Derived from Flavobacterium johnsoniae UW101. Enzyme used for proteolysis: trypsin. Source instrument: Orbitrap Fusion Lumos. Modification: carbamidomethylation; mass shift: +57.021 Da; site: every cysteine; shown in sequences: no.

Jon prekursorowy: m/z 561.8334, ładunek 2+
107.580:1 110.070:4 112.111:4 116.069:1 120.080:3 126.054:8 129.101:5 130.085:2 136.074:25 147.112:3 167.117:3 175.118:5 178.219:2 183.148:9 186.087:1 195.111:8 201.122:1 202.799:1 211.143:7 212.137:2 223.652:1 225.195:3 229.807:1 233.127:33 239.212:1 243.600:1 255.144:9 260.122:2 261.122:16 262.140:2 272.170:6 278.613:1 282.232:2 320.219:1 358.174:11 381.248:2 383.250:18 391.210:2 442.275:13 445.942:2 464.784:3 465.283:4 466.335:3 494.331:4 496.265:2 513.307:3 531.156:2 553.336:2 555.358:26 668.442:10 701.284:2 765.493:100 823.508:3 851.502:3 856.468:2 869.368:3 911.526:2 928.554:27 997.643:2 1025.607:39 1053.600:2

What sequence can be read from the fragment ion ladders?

The precursor, m/z 561.8334 with charge state 2+, has neutral mass 1121.652 Da.

Starting from water plus a proton (19.018), the y series reads from the C-terminus:
y1 175.118: +156.100 = R
y2 272.170: +97.052 = P
y4 442.275: +170.105 = a mass that would fit A + V, or G + L/I
y5 555.358: +113.083 = L/I
y6 668.442: +113.084 = L/I
y7 765.493: +97.051 = P
y8 928.554: +163.061 = Y
y9 1025.607: +97.053 = P
Subtracting the last y ion from MH+: 97.05 = P

From the N-terminus, the b series, with one proton (1.007) as its origin:
b2 195.111: +194.104 = a mass that would fit P + P
b3 358.174: +163.063 = Y
b? 851.502: +493.328 = unidentified residues
Subtracting water and the last b ion from MH+: 253.15 = a mass that would fit P + R

That gives PPYPLL[170.105]PR; these steps do not settle the rest. Read L as L or I.

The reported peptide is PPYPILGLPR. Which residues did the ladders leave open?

GL accounts for the 170.105 gap (calc. 170.106).
Calculated mass 1121.660 Da; observed 1121.652 Da.

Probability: 99%
Peak identities:
* 765.49 = y7
* 1025.61 = y9
* 233.13 = int PY-CO
* 928.55 = y8
* 555.36 = y5
* 136.07 = Y immonium
* 383.25 = y7²⁺
* 261.12 = int PY
* 442.28 = y4
* 358.17 = b3
* 668.44 = y6
* 183.15 = int PI-CO
* 255.14 = y2-NH3
* 195.11 = b2
* 211.14 = int PI
* 272.17 = y2
* 175.12 = y1
* 494.33 = int PILGL
* 464.78 = y8²⁺
* 167.12 = a2
* 823.51 = a8
* 851.50 = b8
* 513.31 = y9²⁺
* 381.25 = int PILG
* 911.53 = y8-NH3